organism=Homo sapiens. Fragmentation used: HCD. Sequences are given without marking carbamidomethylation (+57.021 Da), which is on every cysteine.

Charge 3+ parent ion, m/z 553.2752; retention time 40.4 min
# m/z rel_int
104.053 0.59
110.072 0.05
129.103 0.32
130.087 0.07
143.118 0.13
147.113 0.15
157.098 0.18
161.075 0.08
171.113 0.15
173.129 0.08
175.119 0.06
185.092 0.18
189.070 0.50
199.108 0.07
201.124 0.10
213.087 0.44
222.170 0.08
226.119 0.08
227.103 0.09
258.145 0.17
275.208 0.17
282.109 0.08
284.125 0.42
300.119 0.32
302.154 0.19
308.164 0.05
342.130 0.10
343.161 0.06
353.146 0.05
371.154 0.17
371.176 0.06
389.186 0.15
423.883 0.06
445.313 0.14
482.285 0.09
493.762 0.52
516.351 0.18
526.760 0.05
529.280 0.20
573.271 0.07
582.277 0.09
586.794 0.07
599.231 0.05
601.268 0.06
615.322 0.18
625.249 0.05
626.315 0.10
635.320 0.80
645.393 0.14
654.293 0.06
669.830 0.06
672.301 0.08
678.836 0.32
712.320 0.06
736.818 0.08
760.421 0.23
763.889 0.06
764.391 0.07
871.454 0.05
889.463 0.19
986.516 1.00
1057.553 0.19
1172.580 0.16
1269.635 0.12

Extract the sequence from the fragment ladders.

The neutral mass of the precursor (m/z 553.2752, 3+) is 1656.804 Da.

y series, read from the C-terminus, beginning at water plus a proton (19.018):
y1 147.113: +128.095 = K
y2 275.208: +128.095 = K
y4 445.313: +170.105 = tentatively A + V, or G + L/I, order unknown
y5 516.351: +71.038 = A
y6 645.393: +129.042 = E
y7 760.421: +115.028 = D
y8 889.463: +129.042 = E
y9 986.516: +97.053 = P
y10 1057.553: +71.037 = A
y11 1172.580: +115.027 = D
y12 1269.635: +97.055 = P
Remainder from the last y ion to MH+: 388.18 = residues left unassigned

b ions: N-terminus first, starting mass one proton (1.007):
b2 189.070: +188.063 = tentatively G + M, or S + T, order unknown
b3 302.154: +113.084 = L/I
b4 389.186: +87.032 = S
b6 601.268: +212.082 = tentatively D + P, order unknown
b7 672.301: +71.033 = A

What the steps support is {188.063}LSPDAPEDEA{170.105}KK; they leave the rest open. Leu and Ile weigh the same, so both are written L.

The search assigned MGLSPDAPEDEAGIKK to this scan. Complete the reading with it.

188.063 = MG (calculated 188.062)
170.105 = GI (calculated 170.106)
Peptide mass: 1656.803 Da (calculated).

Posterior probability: 99%
Peak labels:
| m/z | ion |
|---|---|
| 104.053 | imm(M) |
| 129.103 | y1-H2O+ |
| 130.087 | y1-NH3+ |
| 143.118 | GL-CO internal |
| 147.113 | y1+ |
| 157.098 | SP-CO internal |
| 161.075 | a2+ |
| 171.113 | GL internal |
| 173.129 | LS-CO internal |
| 185.092 | SP internal |
| 189.070 | b2+ |
| 199.108 | PE-CO internal |
| 201.124 | LS internal |
| 213.087 | PD internal |
| 227.103 | PE internal |
| 258.145 | GLS internal |
| 275.208 | y2+ |
| 282.109 | SPD-H2O internal |
| 284.125 | PDA internal |
| 300.119 | SPD internal |
| 302.154 | b3+ |
| 342.130 | PED internal |
| 371.154 | SPDA internal |
| 371.176 | b4-H2O+ |
| 389.186 | b4+ |
| 445.313 | y4+ |
| 493.762 | y9++ |
| 516.351 | y5+ |
| 529.280 | y10++ |
| 573.271 | a6+ |
| 586.794 | y11++ |
| 599.231 | PEDEAG internal |
| 601.268 | b6+ |
| 625.249 | PDAPED internal |
| 626.315 | y12-H2O++ |
| 635.320 | y12++ |
| 645.393 | y6+ |
| 654.293 | b7-H2O+ |
| 669.830 | y13-H2O++ |
| 672.301 | b7+ |
| 678.836 | y13++ |
| 760.421 | y7+ |
| 763.889 | y15++ |
| 764.391 | y15++ 13C |
| 871.454 | y8-H2O+ |
| 889.463 | y8+ |
| 986.516 | y9+ |
| 1057.553 | y10+ |
| 1172.580 | y11+ |
| 1269.635 | y12+ |